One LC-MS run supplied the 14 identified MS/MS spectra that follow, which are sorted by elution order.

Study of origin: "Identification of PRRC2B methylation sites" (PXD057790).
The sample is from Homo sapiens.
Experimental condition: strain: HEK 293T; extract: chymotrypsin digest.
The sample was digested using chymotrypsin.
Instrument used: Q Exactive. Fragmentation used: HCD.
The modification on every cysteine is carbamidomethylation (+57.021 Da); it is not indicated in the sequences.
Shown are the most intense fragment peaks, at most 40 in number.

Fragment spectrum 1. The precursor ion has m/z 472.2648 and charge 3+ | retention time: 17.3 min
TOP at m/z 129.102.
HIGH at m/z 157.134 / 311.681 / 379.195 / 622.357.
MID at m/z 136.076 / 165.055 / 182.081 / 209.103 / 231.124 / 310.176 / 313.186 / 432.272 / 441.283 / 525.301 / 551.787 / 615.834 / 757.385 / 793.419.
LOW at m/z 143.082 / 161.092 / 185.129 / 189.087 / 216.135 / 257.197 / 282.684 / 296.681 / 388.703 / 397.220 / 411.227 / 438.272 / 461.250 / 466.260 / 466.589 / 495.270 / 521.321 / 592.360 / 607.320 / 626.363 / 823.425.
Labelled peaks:
y1 +Y 182.081
y2 +K 310.176
y3 +K 438.272
y4 +S 525.301
y5 +P 622.357
y5(2+) 311.681
y7 +SN 823.425
y10(2+) +HAA 551.787
y11(2+) +K 615.834
b2 +AI 185.129
b5 +KHA 521.321
b6 +A 592.360
b6(2+) 296.681
b8(2+) +SN 397.220
y11-17(2+) 607.320
b4-18 432.272
b8-17(2+) 388.703
a2 157.134
precursor-18(3+) 466.260
precursor-17(3+) 466.589
int(AA) 143.082
int(HA) 209.103
int(SK) 216.135
int(KK) 257.197
int(PSK) 313.186
int(PSKK) 441.283
immonium Y 136.076
Proposed sequence: AIKHAASNPSKKY
Estimated probability: 99%
Monoisotopic mass: 1413.7728 Da
Species: Homo sapiens

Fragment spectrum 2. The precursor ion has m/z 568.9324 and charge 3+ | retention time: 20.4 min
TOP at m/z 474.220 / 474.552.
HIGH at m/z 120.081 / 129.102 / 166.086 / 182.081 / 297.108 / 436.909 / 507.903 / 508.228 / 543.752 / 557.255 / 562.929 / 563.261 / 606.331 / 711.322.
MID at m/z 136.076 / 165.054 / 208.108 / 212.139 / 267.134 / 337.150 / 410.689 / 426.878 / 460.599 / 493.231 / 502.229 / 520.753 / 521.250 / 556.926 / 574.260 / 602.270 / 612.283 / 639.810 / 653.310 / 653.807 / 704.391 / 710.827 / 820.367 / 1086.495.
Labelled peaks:
y1 +F 166.086
y2 +T 267.134
y9 1086.495
y9(2+) 543.752
y10(2+) +H 612.283
b2-18 208.108
b3-17 337.150
b5-17 602.270
b9-18(2+) 520.753
b9-17(2+) 521.250
b11-18(2+) 653.310
b11-17(2+) 653.807
b12-18(2+) 710.827
b12-17(2+) 711.322
precursor-18(3+) 562.929
precursor-17(3+) 563.261
immonium F 120.081
Proposed sequence: QPQQHPARDQHDTF
Estimated probability: 90%
Monoisotopic mass: 1703.7764 Da
Species: Homo sapiens

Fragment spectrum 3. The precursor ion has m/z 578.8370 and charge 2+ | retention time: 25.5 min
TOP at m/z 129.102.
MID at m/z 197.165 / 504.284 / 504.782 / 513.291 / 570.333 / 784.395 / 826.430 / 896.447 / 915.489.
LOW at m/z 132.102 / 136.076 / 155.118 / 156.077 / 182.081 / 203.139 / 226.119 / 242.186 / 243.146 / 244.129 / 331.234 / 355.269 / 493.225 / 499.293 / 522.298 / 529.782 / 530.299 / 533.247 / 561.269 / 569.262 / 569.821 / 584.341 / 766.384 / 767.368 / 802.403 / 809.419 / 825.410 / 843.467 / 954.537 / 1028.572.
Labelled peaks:
y1 +L 132.102
y2 +A 203.139
y3 +K 331.234
y7 802.403
y8 +L 915.489
y9 +I 1028.572
b2 +KI 242.186
b3 +L 355.269
b5 +ND 584.341
b8 +QNK 954.537
b9(2+) +A 513.291
y7-18 784.395
b7-17 809.419
b9-18(2+) 504.284
b9-17(2+) 504.782
Proposed sequence: KILNDQNKAL
Estimated probability: 99%
Monoisotopic mass: 1155.6612 Da
Species: Homo sapiens

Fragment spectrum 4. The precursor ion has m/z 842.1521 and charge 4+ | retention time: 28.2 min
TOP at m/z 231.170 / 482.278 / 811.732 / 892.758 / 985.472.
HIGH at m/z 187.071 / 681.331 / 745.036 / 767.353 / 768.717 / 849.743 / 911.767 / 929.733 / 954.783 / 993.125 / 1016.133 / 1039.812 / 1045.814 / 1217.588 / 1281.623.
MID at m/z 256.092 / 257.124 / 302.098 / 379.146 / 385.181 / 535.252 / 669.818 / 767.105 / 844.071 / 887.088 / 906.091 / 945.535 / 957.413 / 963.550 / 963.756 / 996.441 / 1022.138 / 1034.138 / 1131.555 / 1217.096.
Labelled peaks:
y2 +VL 231.170
b8 963.550
b8(2+) 482.278
b20(3+) 745.036
b21(3+) +A 768.717
b22(2+) +E 1217.096
b22(3+) 811.732
b23(3+) +N 849.743
b24(3+) +E 892.758
b25(3+) +G 911.767
b26(3+) +E 954.783
b27(3+) +D 993.125
b28(3+) +S 1022.138
b29(3+) +A 1045.814
b8-18 945.535
int(EG) 187.071
int(GED) 302.098
b22(2+) isotope 1217.588
Proposed sequence: KAHQRQLTPPEGSSKSEQDQAENEGEDSAVL
Estimated probability: 90%
Monoisotopic mass: 3364.5767 Da

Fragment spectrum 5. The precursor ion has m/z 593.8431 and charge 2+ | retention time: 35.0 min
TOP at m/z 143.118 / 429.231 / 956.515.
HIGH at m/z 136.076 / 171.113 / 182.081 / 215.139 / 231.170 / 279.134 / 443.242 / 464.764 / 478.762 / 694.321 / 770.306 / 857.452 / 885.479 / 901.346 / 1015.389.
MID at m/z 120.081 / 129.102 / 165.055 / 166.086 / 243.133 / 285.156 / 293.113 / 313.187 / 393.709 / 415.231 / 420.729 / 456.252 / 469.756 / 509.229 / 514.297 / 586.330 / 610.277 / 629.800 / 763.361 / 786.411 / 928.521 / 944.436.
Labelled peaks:
y2 +VL 231.170
b5 586.330
b7 +EA 786.411
b7(2+) 393.709
b8 +V 885.479
b8(2+) 443.242
b9 +A 956.515
b9(2+) 478.762
b5-17(2+) 285.156
b9-18(2+) 469.756
a9 928.521
Proposed sequence: RSKVDEAVAVL
Estimated probability: 90%
Monoisotopic mass: 1185.6717 Da

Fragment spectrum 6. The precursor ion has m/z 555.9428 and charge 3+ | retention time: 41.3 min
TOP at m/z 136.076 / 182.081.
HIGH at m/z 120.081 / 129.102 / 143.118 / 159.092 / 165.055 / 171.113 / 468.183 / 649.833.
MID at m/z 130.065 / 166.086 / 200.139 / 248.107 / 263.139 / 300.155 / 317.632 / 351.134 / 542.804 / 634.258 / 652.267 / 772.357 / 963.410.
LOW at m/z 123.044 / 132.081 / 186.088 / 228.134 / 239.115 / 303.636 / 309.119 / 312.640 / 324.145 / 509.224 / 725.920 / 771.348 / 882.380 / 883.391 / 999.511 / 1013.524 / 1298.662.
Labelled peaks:
y1 +Y 182.081
b2 +GL 171.113
b3 +E 300.155
b9 999.511
b12 +LAD 1298.662
b12(2+) 649.833
a2 143.118
int(AK) 200.139
int(NL) 228.134
immonium Y 136.076
immonium W 159.092
Proposed sequence: GLEAKKEENLADWY
Estimated probability: 90%
Monoisotopic mass: 1664.8046 Da
Species: Homo sapiens

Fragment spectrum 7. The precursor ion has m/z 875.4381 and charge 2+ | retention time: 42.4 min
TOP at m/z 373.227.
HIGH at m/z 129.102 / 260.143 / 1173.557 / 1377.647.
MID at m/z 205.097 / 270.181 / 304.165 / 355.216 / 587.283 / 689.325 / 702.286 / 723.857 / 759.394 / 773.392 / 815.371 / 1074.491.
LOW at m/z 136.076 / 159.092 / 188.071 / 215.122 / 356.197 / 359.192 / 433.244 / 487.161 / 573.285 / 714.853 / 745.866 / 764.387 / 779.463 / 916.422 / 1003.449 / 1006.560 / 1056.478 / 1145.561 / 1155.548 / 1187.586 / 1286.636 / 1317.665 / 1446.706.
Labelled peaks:
y1 +W 205.097
y2 +V 304.165
y12 1377.647
y12(2+) 689.325
y13(2+) +I 745.866
b2 +MK 260.143
b3 +I 373.227
b10 1187.586
b13 +TSA 1446.706
b13(2+) 723.857
b14(2+) +V 773.392
b3-18 355.216
b3-17 356.197
b13-18(2+) 714.853
b14-18(2+) 764.387
int(TSAV) 359.192
int(PCND) 487.161
int(PCNDSK) 702.286
immonium W 159.092
Proposed sequence: MKIPCNDSKITSAVW
Estimated probability: 90%
Monoisotopic mass: 1748.8590 Da
Species: Homo sapiens

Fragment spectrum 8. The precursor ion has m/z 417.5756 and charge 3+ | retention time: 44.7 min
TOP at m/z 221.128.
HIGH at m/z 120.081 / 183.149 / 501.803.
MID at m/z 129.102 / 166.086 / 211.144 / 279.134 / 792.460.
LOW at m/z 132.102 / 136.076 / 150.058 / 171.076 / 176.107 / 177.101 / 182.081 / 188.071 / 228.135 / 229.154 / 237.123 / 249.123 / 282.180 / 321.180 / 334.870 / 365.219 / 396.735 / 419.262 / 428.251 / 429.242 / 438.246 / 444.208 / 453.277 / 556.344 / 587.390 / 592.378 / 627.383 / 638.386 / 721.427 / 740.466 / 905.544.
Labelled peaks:
y1 +F 166.086
y2 +A 237.123
y3 +K 365.219
y5 +KV 592.378
y6 +E 721.427
y7 +A 792.460
y7(2+) 396.735
y8 +L 905.544
y8(2+) 453.277
y9(2+) +P 501.803
y9(3+) 334.870
b2 +TF 249.123
a2 221.128
int(PL-28) 183.149
int(PL) 211.144
int(PLA) 282.180
int(AEKV) 428.251
int(PLAEKV) 638.386
immonium F 120.081
Proposed sequence: TFPLAEKVKAF
Estimated probability: 99%
Monoisotopic mass: 1249.7071 Da
Species: Homo sapiens

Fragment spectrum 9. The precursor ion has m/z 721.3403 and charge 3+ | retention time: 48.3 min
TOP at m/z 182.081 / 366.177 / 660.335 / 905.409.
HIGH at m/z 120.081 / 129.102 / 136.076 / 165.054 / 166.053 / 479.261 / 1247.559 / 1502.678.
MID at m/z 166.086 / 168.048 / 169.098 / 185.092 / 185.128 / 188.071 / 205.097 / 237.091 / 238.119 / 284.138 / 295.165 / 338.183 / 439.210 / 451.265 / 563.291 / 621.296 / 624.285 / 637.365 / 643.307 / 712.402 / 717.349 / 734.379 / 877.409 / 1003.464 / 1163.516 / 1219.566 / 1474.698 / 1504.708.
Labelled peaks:
y1 +Y 182.081
y2 +L 295.165
y6 660.335
b8 905.409
b12 1247.559
b12(2+) 624.285
b15 +PSA 1502.678
b18(2+) +PPG 877.409
y6-17 643.307
a12 1219.566
a15 1474.698
int(AP) 169.098
int(PS) 185.092
int(PW) 284.138
int(PPGN) 366.177
int(PPGNL) 479.261
immonium Y 136.076
Proposed sequence: GMGGRYPWPSSAPSAPPGNLY
Estimated probability: 90%
Monoisotopic mass: 2161.0051 Da
Species: Homo sapiens

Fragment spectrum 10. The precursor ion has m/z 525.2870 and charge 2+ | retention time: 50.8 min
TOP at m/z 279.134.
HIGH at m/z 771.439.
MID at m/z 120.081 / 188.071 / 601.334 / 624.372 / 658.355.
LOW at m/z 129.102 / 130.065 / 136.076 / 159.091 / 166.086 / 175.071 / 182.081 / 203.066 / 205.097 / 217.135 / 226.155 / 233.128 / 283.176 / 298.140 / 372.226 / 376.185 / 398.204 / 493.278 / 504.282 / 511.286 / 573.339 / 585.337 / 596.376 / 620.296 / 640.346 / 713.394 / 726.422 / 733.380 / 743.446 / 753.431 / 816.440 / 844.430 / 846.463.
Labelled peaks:
y1 +Y 182.081
y2 +P 279.134
b5 511.286
b6 +L 624.372
b7 +F 771.439
b5-18 493.278
b7-18 753.431
a6 596.376
a7 743.446
int(PK) 226.155
int(GPK) 283.176
int(DLF) 376.185
int(GPKD) 398.204
int(KDLF) 504.282
int(PKDLF) 601.334
immonium F 120.081
immonium Y 136.076
Proposed sequence: LGPKDLFPY
Estimated probability: 90%
Alternative assignments: LGPKDIFPY, probability 10%
Monoisotopic mass: 1048.5593 Da

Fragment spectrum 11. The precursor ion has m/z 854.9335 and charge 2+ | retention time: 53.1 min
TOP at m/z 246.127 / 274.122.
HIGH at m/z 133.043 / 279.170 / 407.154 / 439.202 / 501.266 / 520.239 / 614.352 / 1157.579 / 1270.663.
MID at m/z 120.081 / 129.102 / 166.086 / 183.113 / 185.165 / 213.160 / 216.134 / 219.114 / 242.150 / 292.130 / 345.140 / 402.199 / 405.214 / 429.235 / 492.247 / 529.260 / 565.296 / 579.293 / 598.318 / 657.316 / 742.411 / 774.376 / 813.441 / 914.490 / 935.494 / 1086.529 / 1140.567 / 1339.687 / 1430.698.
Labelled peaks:
y1 +F 166.086
y2 +I 279.170
y3 +C 439.202
b2 +SK 216.134
b4 +AD 402.199
b5 +V 501.266
b6 +I 614.352
b7 +Q 742.411
b8 +A 813.441
b9 +T 914.490
b11 +GD 1086.529
b12 +A 1157.579
b12(2+) 579.293
b13 +I 1270.663
b14 +C 1430.698
b12-17 1140.567
int(VI-28) 185.165
int(VI) 213.160
int(IQ) 242.150
int(IC-28) 246.127
int(IC) 274.122
int(ATGD) 345.140
immonium F 120.081
immonium C(cam) 133.043
Proposed sequence: SKADVIQATGDAICIF
Estimated probability: 99%
Monoisotopic mass: 1707.8502 Da
Species: Homo sapiens

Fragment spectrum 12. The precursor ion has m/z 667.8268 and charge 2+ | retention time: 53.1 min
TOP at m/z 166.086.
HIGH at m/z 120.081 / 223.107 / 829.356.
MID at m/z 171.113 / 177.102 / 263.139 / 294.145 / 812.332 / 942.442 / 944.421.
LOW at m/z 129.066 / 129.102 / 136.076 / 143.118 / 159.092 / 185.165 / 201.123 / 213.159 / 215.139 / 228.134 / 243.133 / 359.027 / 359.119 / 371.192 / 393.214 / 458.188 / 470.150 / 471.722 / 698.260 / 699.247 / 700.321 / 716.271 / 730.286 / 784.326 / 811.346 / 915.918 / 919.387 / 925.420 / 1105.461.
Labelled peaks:
y1 +F 166.086
y2 +G 223.107
y3 +A 294.145
y4 +V 393.214
b2 +IE 243.133
b6 730.286
b7 +V 829.356
b8 +L 942.442
b7-18 811.346
b7-17 812.332
b8-17 925.420
a2 215.139
int(AG) 129.066
int(VA-28) 143.118
int(VA) 171.113
int(VL-28) 185.165
int(VL) 213.159
int(VAG) 228.134
int(END) 359.119
int(NDEV) 458.188
immonium F 120.081
Proposed sequence: IEENDEVLVAGF
Estimated probability: 99%
Monoisotopic mass: 1333.6402 Da
Species: Homo sapiens

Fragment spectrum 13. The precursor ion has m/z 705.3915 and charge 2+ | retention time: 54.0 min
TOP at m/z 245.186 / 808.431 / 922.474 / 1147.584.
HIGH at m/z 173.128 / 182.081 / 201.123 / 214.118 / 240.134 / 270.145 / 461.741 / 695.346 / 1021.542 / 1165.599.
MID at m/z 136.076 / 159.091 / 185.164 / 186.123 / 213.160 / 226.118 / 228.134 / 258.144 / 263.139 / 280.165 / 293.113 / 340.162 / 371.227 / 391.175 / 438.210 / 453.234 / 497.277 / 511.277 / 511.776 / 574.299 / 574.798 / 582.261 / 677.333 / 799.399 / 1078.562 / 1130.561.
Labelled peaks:
y2 +LL 245.186
b4 438.210
b6 +GS 582.261
b7 +L 695.346
b8 +I 808.431
b9 +N 922.474
b9(2+) 461.741
b10 +V 1021.542
b10(2+) 511.277
b11 +G 1078.562
b12 +S 1165.599
y4-18 371.227
b7-18 677.333
b12-18 1147.584
b12-18(2+) 574.299
int(SL-28) 173.128
int(NV-28) 186.123
int(SL) 201.123
int(NV) 214.118
int(IN) 228.134
int(GSL-18) 240.134
int(GSL) 258.144
b10(2+) isotope 511.776
b12-18(2+) isotope 574.798
Proposed sequence: VSHNGSLINVGSLL
Estimated probability: 99%
Monoisotopic mass: 1408.7674 Da
Species: Homo sapiens

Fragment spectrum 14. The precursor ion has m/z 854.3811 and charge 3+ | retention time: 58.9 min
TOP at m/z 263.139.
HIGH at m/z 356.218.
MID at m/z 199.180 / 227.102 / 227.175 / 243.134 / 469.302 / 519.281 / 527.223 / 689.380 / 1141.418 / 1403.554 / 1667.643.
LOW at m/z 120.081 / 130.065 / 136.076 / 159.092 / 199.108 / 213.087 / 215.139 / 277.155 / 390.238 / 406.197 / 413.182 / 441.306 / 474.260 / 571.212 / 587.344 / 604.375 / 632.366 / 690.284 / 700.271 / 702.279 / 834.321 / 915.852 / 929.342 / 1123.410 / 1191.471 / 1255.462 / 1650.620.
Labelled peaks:
y2 +PF 263.139
y11 1191.471
y13 +PD 1403.554
y13(2+) 702.279
b2 +LL 227.175
b3 +E 356.218
b4 +I 469.302
b5 +Y 632.366
a2 199.180
a4 441.306
int(PE-28) 199.108
int(PD) 213.087
int(LE-28) 215.139
int(PE) 227.102
int(LE) 243.134
int(IY) 277.155
int(EIY) 406.197
int(PEW) 413.182
int(LEIY) 519.281
int(PEWN) 527.223
immonium F 120.081
immonium Y 136.076
immonium W 159.092
Proposed sequence: LLEIYPEWNPDNDTGHTMGDPF
Estimated probability: 90%
Monoisotopic mass: 2560.1217 Da
Species: Homo sapiens